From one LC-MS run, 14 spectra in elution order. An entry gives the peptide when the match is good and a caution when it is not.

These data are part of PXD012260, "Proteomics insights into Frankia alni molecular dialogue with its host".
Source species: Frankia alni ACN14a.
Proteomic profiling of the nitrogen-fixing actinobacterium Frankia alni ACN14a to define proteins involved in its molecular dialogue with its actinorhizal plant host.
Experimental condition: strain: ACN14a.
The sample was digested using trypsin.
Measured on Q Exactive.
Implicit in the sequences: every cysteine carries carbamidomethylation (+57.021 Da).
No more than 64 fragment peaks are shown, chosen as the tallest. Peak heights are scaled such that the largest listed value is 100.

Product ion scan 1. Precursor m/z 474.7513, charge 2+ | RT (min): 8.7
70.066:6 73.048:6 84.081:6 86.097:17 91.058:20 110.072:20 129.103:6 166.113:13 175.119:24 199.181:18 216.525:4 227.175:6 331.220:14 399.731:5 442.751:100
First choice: IIEM[+15.9949]DRR
Certainty: leaning, 70%
Interpreted peaks: 175.119 (y1) | 331.220 (y2) | 227.175 (b2) | 199.181 (a2) | 442.751 (parent-CH4SO^2) | 86.097 (imm L/I)

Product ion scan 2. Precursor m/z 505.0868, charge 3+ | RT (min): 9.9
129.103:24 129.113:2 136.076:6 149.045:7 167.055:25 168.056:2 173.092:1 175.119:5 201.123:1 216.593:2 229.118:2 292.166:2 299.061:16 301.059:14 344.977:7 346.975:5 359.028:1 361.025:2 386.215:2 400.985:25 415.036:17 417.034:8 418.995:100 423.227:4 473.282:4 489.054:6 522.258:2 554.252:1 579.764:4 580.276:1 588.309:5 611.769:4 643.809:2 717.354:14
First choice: unknown

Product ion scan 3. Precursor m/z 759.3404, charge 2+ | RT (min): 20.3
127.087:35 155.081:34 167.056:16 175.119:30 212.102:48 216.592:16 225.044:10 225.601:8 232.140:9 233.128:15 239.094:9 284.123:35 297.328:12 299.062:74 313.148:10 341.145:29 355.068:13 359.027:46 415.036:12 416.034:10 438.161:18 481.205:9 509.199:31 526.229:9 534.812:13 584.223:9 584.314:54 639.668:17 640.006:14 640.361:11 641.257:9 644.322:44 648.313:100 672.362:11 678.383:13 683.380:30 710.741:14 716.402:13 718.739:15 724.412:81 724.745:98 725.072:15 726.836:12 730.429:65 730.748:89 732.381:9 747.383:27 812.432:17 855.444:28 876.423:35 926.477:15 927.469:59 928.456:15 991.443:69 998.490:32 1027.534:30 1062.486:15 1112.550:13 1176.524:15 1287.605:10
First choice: none found

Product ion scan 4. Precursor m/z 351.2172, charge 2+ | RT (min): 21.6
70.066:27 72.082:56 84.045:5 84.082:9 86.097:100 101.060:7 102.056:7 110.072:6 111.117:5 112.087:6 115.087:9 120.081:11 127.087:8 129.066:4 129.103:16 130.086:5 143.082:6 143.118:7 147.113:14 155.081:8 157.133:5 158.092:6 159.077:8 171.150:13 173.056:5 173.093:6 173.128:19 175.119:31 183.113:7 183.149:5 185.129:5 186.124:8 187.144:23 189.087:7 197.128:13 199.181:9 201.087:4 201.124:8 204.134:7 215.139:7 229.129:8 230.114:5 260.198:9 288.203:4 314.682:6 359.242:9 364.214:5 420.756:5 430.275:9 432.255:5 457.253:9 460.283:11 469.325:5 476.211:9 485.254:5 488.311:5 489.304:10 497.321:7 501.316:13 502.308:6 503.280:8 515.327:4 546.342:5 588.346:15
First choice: LSAALAR
Certainty: leaning, 65%
Not ruled out: VTAALAR (doubtful, 15%)
Different peptides fit this precursor.
Interpreted peaks for the first candidate: 175.119 (y1) | 359.242 (y3) | 430.275 (y4) | 501.316 (y5) | 588.346 (y6) | 201.124 (b2) | 158.092 (y1-NH3) | 229.129 (y2-NH3) | 183.113 (b2-H2O) | 173.128 (a2) | 230.114 (internal SAA) | 86.097 (imm L/I) | 112.087 (imm R-NH3)

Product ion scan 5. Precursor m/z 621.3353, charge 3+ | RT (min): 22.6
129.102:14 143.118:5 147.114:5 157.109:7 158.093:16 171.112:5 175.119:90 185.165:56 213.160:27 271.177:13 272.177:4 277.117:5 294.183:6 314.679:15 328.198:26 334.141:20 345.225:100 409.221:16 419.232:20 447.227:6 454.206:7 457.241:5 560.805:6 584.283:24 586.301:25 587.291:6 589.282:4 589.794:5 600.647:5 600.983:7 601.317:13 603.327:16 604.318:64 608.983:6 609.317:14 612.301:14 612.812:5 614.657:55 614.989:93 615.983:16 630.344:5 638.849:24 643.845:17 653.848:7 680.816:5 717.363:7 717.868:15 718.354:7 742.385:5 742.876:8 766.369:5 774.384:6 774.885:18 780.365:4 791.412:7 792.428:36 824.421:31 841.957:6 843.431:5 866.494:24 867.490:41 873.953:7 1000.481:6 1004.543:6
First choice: unassigned

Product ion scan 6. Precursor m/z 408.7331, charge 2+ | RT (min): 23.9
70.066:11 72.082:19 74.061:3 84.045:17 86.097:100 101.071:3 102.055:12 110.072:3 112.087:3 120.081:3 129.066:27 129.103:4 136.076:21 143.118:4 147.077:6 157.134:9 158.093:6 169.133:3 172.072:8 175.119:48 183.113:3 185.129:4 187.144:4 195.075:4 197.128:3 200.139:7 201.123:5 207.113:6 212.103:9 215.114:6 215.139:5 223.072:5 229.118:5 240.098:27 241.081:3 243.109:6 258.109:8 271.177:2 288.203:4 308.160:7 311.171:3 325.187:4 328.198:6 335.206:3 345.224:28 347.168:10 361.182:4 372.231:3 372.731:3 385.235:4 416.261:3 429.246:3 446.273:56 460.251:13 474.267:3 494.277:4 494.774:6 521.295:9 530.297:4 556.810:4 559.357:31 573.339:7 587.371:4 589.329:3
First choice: EQITGLR
Certainty: fairly confident, 95%
Modified residues: none
Theoretical neutral mass: 815.4501 Da
Residues the ladder does not order: E1-Q2
Interpreted peaks: 175.119 (y1) | 288.203 (y2) | 345.224 (y3) | 446.273 (y4) | 559.357 (y5) | 258.109 (b2) | 158.093 (y1-NH3) | 271.177 (y2-NH3) | 328.198 (y3-NH3) | 429.246 (y4-NH3) | 335.206 (y6-H2O^2) | 240.098 (b2-H2O) | 241.081 (b2-NH3) | 102.055 (a1) | 187.144 (internal IT-CO) | 197.128 (internal IT-H2O) | 215.139 (internal IT) | 74.061 (imm T) | 84.045 (imm E-H2O) | 86.097 (imm L/I) | 101.071 (imm Q) | 112.087 (imm R-NH3)

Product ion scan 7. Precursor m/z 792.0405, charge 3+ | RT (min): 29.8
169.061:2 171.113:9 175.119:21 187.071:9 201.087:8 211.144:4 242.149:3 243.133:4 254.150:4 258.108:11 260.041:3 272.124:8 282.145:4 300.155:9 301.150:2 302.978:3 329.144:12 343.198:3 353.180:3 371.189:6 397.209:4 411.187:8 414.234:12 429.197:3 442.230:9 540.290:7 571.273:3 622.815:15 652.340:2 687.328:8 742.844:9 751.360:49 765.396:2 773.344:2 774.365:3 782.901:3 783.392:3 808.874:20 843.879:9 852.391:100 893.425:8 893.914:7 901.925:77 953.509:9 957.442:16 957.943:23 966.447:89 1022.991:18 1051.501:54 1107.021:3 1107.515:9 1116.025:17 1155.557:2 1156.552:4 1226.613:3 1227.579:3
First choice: no peptide assigned
Part of the spectrum fits: AAEGLEVSDQEAANYREHVER (3+), giving 175.119 (y1) | 272.124 (b3) | 329.144 (b4) | 442.230 (b5) | 540.290 (y4) | 571.273 (b6)

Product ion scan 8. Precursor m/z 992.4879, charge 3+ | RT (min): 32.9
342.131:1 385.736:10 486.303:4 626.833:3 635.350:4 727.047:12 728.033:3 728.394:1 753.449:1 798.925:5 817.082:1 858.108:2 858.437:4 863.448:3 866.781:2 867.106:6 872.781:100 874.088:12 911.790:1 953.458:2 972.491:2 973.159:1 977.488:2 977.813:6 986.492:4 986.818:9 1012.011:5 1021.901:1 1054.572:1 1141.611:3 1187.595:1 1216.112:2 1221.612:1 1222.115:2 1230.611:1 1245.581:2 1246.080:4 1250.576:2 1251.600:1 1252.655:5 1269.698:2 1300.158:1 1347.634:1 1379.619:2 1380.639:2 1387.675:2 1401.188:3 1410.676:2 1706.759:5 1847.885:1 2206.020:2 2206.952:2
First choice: unassigned

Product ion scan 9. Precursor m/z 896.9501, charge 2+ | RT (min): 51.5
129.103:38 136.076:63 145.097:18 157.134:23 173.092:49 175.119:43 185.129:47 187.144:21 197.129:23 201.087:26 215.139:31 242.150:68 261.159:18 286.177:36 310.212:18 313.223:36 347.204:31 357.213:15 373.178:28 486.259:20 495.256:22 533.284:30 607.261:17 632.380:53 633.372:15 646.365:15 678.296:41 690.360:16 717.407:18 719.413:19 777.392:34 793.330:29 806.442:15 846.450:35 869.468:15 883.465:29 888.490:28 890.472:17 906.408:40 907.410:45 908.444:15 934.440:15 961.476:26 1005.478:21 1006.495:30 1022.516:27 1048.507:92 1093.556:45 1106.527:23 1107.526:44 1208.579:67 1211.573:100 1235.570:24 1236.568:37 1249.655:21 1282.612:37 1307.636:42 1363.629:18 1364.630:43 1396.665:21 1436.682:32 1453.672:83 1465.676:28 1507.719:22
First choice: unidentified
Part of the spectrum fits: LTLTGAETVLDAGCGTGR (2+), giving 175.119 (y1) | 215.139 (b2) | 607.261 (y6) | 678.296 (y7) | 793.330 (y8) | 906.408 (y9) | 1005.478 (y10) | 1106.527 (y11) | 1235.570 (y12) | 1363.629 (y14)

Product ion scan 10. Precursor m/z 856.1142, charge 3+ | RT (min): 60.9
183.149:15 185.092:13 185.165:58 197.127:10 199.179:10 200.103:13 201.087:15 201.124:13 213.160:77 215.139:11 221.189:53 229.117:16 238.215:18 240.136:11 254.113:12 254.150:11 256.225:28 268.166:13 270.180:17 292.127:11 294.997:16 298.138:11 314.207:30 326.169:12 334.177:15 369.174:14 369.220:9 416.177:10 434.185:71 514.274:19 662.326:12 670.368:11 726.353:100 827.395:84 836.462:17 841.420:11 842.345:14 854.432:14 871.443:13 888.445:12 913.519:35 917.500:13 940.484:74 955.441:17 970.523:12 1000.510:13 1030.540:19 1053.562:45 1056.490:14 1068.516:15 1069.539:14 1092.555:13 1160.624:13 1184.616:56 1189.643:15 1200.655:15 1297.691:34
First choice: no peptide assigned

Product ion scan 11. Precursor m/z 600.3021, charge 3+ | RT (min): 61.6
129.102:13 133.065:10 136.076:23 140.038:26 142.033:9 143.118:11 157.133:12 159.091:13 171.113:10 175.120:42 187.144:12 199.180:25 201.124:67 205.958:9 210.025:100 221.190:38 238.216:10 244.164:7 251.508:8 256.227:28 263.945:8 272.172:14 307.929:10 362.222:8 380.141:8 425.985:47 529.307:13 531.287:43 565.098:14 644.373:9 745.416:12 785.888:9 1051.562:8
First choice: no peptide assigned

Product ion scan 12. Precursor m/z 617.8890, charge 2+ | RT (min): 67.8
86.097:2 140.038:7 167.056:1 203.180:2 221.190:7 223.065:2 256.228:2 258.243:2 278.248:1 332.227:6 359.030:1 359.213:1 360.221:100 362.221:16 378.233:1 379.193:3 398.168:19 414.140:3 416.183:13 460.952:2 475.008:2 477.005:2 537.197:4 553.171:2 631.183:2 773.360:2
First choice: unidentified

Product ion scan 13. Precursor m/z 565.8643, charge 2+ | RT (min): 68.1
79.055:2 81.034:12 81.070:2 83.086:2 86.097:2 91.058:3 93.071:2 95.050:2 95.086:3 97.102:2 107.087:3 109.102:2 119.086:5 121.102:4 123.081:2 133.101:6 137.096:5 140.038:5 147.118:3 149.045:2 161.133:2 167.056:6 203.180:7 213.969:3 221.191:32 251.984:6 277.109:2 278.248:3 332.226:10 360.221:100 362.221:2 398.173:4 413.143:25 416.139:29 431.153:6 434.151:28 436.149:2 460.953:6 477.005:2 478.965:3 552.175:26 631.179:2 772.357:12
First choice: no confident match

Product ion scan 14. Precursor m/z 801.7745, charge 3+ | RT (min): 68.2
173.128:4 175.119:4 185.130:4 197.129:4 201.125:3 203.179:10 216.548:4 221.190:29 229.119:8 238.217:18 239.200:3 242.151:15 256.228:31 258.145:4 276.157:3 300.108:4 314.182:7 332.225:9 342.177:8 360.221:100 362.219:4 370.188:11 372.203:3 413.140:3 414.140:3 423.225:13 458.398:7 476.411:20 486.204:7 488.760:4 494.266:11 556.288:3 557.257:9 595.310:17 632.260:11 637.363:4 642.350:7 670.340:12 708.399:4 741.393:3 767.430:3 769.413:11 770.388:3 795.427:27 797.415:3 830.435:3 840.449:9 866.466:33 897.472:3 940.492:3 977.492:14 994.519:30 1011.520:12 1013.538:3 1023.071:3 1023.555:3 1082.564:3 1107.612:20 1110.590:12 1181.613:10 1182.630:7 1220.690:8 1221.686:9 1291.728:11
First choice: no confident match